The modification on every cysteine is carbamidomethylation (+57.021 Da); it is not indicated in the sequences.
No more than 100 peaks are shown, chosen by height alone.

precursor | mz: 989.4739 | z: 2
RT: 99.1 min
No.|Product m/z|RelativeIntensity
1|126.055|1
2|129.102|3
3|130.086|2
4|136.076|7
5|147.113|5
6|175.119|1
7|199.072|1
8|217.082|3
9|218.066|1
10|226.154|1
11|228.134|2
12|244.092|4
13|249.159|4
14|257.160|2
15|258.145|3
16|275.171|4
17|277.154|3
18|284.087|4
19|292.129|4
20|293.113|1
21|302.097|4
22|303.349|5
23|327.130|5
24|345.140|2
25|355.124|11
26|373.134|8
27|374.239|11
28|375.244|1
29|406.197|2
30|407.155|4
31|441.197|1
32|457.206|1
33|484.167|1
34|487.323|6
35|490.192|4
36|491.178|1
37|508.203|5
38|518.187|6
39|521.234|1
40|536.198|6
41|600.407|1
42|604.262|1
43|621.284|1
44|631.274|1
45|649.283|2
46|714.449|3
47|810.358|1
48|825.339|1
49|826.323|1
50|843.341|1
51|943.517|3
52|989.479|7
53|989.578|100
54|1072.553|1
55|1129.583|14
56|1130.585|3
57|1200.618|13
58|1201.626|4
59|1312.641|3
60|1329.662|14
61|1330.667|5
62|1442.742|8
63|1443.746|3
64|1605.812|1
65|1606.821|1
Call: EDGAYIEAGENDNLIVQK
Certainty: very high
Other possibilities: none found
Modified residues: none | Formula: C84H132N22O33 | Calculated mass: 1976.9327 Da | Mass error: +0.3 ppm | Bonds covered: 14 of 17 | Observed mass: 1976.933 Da
Annotated peaks:
* 1329.662 = y12
* 1129.583 = y10
* 1200.618 = y11
* 355.124 = b4-H2O
* 374.239 = y3
* 1442.742 = y13
* 373.134 = b4
* 136.076 = Y immonium
* 518.187 = b5-H2O
* 487.323 = y4
* 536.198 = b5
* 147.113 = y1
* 508.203 = a5
* 1330.667 = y12 iso1
* 284.087 = b3-H2O
* 1201.626 = y11 iso1
* 249.159 = internal YI-CO
* 275.171 = y2
* 244.092 = internal EN
* 302.097 = b3
* 407.155 = internal DGAY
* 292.129 = internal GAY
* 1130.585 = y10 iso1
* 714.449 = y6
* 258.145 = y2-NH3
* 1312.641 = y12-NH3
* 1443.746 = y13 iso1
* 129.102 = y1-H2O
* 943.517 = y8
* 277.154 = internal YI
* 217.082 = a2
* 257.160 = y2-H2O
* 345.140 = a4
* 649.283 = b6
* 130.086 = y1-NH3
* 228.134 = internal NL
* 406.197 = internal YIE
* 1072.553 = y9
* 1606.821 = y14 iso1
* 1605.812 = y14
* 631.274 = b6-H2O
* 600.407 = y5
* 457.206 = internal NDNL
* 375.244 = y3 iso1
* 621.284 = a6

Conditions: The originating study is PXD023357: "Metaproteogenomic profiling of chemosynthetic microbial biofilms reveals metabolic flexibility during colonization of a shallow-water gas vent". The digestion used trypsin.